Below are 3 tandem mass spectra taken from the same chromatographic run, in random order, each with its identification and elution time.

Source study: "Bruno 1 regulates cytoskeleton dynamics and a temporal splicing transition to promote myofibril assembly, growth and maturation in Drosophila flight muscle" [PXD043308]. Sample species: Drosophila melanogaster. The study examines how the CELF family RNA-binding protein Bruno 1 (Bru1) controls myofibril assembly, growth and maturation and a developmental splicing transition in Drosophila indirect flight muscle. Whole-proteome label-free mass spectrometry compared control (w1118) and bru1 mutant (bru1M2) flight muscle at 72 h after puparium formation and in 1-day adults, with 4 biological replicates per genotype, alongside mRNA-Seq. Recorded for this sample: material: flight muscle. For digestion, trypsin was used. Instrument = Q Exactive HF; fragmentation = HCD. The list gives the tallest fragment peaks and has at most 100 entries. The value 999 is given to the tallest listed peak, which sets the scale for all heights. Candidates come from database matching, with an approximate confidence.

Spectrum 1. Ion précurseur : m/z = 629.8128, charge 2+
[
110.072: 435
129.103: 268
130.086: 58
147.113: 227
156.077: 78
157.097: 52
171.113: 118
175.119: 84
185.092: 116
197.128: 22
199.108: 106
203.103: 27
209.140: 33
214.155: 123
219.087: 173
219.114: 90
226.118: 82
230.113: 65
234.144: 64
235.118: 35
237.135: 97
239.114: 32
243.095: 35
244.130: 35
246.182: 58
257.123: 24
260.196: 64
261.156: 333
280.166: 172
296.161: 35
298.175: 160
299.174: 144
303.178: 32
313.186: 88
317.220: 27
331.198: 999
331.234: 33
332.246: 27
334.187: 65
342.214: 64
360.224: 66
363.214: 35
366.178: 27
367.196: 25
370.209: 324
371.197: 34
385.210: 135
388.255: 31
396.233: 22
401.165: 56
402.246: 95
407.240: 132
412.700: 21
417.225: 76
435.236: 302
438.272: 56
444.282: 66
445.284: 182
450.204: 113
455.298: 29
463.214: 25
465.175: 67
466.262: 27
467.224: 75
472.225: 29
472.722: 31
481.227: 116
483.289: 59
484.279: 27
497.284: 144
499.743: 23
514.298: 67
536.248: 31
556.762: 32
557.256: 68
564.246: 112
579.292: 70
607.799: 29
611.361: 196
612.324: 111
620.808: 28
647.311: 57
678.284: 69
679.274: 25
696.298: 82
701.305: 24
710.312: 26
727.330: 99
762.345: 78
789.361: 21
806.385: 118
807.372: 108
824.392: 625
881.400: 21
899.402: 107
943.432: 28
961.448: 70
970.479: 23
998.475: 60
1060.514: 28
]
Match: TPVHPN(+0.98)DHVNK
Confidence: 0.95
Peak labels:
824.39	y7
110.07	imm(H)
261.16	y2
435.24	b4
129.10	y1-H2O
147.11	y1
280.17	b3-H2O
298.18	b3
497.28	y4
407.24	a4
806.39	y7-H2O
171.11	a2
481.23	y8(2+)
450.20	b8(2+)
564.25	internal PN(+0.98)DHV
807.37	y7-NH3
899.40	b8
199.11	b2
727.33	y6
237.14	internal VH
762.35	b7
417.23	b4-H2O
579.29	y10(2+)
961.45	y8
678.28	internal PN(+0.98)DHVN
465.18	internal HPN(+0.98)D
360.22	y3
334.19	internal PVH
342.21	y3-H2O
998.48	b9
130.09	y1-NH3
647.31	b6
235.12	internal HP
244.13	y2-NH3
209.14	internal VH-CO
556.76	b10(2+)
472.72	y8-NH3(2+)
472.23	y8-H2O(2+)
1060.51	y9
620.81	precursor-H2O(2+)
943.43	y8-H2O
710.31	y6-NH3
499.74	b9(2+)
970.48	a9
197.13	internal PV
881.40	b8-H2O
412.70	y7(2+)
Retention time: 22.3 min

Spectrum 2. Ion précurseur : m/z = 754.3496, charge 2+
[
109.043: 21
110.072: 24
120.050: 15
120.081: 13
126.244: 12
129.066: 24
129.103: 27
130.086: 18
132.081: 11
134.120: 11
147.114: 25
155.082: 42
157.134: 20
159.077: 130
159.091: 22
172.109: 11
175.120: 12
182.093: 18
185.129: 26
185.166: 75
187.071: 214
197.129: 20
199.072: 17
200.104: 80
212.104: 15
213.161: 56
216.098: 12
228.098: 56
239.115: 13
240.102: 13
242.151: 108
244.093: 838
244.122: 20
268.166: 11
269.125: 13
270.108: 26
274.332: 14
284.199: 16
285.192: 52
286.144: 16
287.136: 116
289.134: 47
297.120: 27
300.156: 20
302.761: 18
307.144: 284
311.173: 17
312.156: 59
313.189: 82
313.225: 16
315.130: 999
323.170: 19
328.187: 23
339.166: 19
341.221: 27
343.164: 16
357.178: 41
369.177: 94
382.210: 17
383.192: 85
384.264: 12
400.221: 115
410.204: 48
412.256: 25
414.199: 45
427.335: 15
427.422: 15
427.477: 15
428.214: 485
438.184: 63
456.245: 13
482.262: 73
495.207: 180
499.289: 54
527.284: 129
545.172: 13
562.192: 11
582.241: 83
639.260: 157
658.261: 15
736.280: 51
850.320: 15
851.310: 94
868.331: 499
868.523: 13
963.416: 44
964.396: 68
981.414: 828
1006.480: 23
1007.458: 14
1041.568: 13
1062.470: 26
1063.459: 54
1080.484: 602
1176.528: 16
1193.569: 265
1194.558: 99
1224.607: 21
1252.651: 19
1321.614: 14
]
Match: DAGALVIDNGSGMC(+57.02)K
Confidence: 0.99
Peak labels:
315.13	b4
244.09	b3
981.41	y9
1080.48	y10
868.33	y8
428.21	b5
307.14	y2
1193.57	y11
187.07	b2
495.21	y4
639.26	y6
159.08	a2
527.28	b6
287.14	a4
400.22	a5
242.15	internal GAL
851.31	y8-NH3
582.24	y5
313.19	internal AGAL
200.10	internal AGA
185.17	internal LV-CO
964.40	y9-NH3
438.18	y3
213.16	internal LV
499.29	a6
1063.46	y10-NH3
736.28	y7-NH3
410.20	b5-H2O
289.13	y2-H2O
297.12	b4-H2O
129.10	y1-H2O
341.22	internal GALV
185.13	internal AL
1062.47	y10-H2O
147.11	y1
129.07	internal AG
328.19	internal VID
157.13	internal AL-CO
130.09	y1-NH3
343.16	internal IDN
284.20	internal ALV
850.32	y8-H2O
216.10	a3
Retention time: 47.6 min

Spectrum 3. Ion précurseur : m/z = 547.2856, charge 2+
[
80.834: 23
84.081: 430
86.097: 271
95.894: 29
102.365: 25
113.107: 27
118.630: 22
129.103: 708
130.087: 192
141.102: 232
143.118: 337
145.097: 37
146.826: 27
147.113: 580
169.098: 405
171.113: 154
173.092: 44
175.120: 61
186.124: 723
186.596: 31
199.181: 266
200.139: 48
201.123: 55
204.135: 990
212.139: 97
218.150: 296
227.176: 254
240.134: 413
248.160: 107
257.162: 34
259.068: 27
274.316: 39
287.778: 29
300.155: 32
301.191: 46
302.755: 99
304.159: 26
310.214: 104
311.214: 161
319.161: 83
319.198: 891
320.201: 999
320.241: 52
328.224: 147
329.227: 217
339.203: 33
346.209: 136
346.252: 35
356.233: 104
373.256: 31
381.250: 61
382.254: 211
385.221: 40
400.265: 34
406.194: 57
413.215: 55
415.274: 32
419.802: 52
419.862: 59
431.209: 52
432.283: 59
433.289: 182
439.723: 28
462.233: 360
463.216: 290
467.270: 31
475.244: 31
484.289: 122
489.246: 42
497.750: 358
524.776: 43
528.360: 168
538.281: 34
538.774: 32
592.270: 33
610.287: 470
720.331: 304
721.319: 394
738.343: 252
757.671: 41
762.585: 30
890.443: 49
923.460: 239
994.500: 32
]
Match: VAK(+57.02)QFGSDGK
Confidence: 0.90
Peak labels:
204.14	y2
186.12	y2-H2O
129.10	y1-H2O
147.11	y1
610.29	y6
84.08	imm(K-NH3)
721.32	y7-NH3
462.23	y8(2+)
497.75	y9(2+)
143.12	a2
720.33	y7-H2O
463.22	y5
738.34	y7
923.46	y8
130.09	y1-NH3
171.11	b2
484.29	b4
356.23	b3
319.16	y3
406.19	y4
890.44	b8
385.22	internal AK(+57.02)Q
538.28	precursor-H2O(2+)
339.20	b3-NH3
592.27	y6-H2O
994.50	y9
538.77	precursor-NH3(2+)
Retention time: 19.9 min